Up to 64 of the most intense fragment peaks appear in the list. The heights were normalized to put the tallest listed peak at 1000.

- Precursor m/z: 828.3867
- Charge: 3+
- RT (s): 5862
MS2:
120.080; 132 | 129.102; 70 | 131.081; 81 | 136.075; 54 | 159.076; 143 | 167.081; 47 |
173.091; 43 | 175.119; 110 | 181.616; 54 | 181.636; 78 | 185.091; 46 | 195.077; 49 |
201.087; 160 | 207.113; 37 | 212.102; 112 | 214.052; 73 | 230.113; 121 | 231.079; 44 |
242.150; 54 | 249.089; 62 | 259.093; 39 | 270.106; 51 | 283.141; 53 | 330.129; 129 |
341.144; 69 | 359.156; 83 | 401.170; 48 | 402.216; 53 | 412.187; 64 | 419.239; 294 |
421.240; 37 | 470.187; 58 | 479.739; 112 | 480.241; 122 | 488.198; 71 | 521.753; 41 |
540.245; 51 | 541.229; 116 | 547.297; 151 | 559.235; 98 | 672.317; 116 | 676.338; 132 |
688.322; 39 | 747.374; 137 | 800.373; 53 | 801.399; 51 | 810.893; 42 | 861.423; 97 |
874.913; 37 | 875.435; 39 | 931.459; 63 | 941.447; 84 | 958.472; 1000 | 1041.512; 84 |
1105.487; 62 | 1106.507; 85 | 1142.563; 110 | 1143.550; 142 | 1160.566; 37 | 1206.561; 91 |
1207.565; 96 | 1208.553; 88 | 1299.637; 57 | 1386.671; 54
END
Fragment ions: 175.12 y1; 419.24 y3; 547.30 y4; 676.34 y5; 747.37 y6; 861.42 y7; 958.47 y8; 479.74 y8(2+); 1206.56 y10; 159.08 b2; 230.11 b3; 359.16 b4; 488.20 b5; 559.24 b6; 672.32 b7; 800.37 b8; 402.22 y3-NH3; 941.45 y8-NH3; 1041.51 y9-CH4SO; 1142.56 y10-CH4SO; 212.10 b3-H2O; 341.14 b4-H2O; 470.19 b5-H2O; 541.23 b6-H2O; 131.08 a2; 173.09 internal AE-CO; 201.09 internal AE; 231.08 internal TM(ox)-H2O; 242.15 internal LQ; 249.09 internal TM(ox); 259.09 internal EE; 283.14 internal PNA; 330.13 internal AEE; 120.08 immonium F; 480.24 y8(2+)+i; 1207.57 y10+i
Best match: SAAEEALQSFSGVTM(ox)PNAEQPFR
Conf.: 99%
Matched intensity: 74% | Backbone bonds with an ion: 15 of 22 | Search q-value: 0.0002 | Precursor neutral mass: 2482.138 Da

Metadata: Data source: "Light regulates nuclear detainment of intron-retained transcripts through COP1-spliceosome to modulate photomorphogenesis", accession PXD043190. The biological material was derived from Arabidopsis thaliana. Digestion protease: trypsin. The fragmentation method was HCD, and the measurements were made on Orbitrap Fusion.